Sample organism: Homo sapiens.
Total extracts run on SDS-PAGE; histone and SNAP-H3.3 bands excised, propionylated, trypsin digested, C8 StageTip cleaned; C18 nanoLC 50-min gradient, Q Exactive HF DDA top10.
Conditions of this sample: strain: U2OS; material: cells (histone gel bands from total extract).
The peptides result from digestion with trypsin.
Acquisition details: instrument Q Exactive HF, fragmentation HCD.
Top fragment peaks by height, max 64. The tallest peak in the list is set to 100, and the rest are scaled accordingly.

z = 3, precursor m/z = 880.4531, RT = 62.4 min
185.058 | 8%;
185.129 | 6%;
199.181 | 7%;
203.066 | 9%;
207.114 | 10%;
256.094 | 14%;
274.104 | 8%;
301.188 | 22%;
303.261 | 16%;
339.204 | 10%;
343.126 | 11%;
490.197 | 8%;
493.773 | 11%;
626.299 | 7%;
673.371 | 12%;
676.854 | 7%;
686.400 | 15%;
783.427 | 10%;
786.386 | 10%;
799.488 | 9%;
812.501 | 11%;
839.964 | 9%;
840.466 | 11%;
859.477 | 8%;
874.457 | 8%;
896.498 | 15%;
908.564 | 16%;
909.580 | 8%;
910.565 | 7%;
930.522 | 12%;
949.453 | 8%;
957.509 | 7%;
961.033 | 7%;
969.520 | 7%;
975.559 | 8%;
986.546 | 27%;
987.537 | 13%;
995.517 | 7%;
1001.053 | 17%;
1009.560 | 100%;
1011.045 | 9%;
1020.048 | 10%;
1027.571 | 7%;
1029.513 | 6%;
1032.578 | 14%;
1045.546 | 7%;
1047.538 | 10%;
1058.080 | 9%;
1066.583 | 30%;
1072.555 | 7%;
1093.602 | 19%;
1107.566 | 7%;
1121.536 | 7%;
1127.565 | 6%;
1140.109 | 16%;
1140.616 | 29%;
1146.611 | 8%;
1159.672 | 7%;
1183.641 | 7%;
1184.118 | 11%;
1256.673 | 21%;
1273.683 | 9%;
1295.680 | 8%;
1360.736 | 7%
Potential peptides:
1. DSASFNPELLTHILDGSPEK[+56.0262]TRR, tentative, 40%
2. anything else, tentative, 60%
Measured neutral mass: 2638.337 Da
Marked peaks: b2-H2O+ (185.058), b2+ (203.066), b3-H2O+ (256.094), b3+ (274.104), b4-H2O+ (343.126), b5-H2O+ (490.197), y8++ (493.773), y13++ (783.427), y14++ (839.964), y14++ isotope (840.466), precursor-H2O+++ (874.457), y15++ (896.498), y16++ (961.033), y8-NH3+ (969.520), y8+ (986.546), y17-NH3++ (1001.053), y17++ (1009.560), y18-NH3++ (1058.080), y18++ (1066.583), y19++ (1140.109), y19++ isotope (1140.616), y20++ (1183.641)